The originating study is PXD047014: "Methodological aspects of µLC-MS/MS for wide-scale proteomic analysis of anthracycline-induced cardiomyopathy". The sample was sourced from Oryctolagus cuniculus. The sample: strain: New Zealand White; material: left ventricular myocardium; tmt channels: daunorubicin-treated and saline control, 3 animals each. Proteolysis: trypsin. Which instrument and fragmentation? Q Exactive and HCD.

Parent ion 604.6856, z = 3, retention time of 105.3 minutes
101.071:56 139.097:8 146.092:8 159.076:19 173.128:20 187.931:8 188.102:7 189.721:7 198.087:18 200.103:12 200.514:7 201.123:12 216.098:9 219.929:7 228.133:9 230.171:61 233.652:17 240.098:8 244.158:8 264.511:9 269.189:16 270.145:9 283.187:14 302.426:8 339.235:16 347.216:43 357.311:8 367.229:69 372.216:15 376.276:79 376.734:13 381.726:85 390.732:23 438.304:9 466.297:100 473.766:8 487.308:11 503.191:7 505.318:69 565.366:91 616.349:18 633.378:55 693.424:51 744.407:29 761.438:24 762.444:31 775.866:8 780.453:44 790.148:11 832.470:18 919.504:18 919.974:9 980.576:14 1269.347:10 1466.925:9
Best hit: [TMT6plex]-HVVQSISAQQEK[TMT6plex]
Confidence: 0.99
Calculated mass: 1811.0307 Da | Explained intensity: 87% | Neutral mass: 1811.035 Da
Peak annotations: 101.071 (Q immonium), 159.076 (SA internal), 173.128 (SI-28 internal), 188.102 (QS-28 internal), 198.087 (QS-18 internal), 200.103 (AQ internal), 201.123 (SI internal), 216.098 (QS internal), 228.133 (VQ internal), 230.171 (whole tag), 233.652 (b2^2), 244.158 (y2-18^2), 283.187 (b3^2), 339.235 (a1), 347.216 (b4^2), 367.229 (b1), 372.216 (y4-18^2), 376.276 (y1), 381.726 (b5-18^2), 390.732 (b5^2), 438.304 (a2), 466.297 (b2), 487.308 (y2-18), 505.318 (y2), 565.366 (b3), 616.349 (y3-17), 633.378 (y3), 693.424 (b4), 744.407 (y4-17), 761.438 (y4), 762.444 (b5-18), 780.453 (b5), 832.470 (y5), 919.504 (y6), 980.576 (b7)